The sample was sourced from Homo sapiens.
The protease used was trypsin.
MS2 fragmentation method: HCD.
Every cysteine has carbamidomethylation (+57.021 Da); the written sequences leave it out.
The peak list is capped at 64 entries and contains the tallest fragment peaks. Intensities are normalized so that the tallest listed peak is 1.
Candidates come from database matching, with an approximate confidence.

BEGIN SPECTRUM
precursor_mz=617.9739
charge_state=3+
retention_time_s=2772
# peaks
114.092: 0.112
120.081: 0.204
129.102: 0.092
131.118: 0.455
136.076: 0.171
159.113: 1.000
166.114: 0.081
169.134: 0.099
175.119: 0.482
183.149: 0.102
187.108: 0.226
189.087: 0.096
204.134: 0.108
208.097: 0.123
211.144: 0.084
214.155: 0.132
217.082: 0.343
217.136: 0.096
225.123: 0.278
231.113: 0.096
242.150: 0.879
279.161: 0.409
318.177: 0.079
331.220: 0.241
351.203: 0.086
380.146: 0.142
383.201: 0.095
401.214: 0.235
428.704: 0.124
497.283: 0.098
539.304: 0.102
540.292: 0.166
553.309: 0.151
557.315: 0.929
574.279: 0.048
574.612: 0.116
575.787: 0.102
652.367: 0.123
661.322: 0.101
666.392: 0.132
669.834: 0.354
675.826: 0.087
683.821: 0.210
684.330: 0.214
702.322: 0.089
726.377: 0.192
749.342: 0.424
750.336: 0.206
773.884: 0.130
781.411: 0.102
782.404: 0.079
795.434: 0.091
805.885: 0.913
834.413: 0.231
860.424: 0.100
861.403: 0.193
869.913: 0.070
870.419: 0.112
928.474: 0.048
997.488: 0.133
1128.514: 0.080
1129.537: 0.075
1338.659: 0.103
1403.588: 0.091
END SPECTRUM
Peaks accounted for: imm Y at 136.08; y2^2 at 166.11; y1 at 175.12; int SE-28 at 189.09; a2 at 214.16; int SE at 217.08; b2-17 at 225.12; b2 at 242.15; y4^2 at 279.16; y2 at 331.22; int SEY at 380.15; int PER at 383.20; y4-18 at 539.30; y4-17 at 540.29; y4 at 557.32; y10^2 at 675.83; y11^2 at 749.34; y12-64^2 at 773.88; y12^2 at 805.89; y13-17^2 at 861.40; y13^2 at 869.91; y13^2 13C at 870.42
Suggested sequence: LQIM[Oxidation]SEYLWDPERR, probable / LQIMSEYLW[Oxidation]DPERR, outside chance
Same sequence; the site is what is uncertain.
Modifications: oxidation on M4
Precursor mass error: +0.7 ppm
Bond coverage: 7 of 13
Taxon: Homo sapiens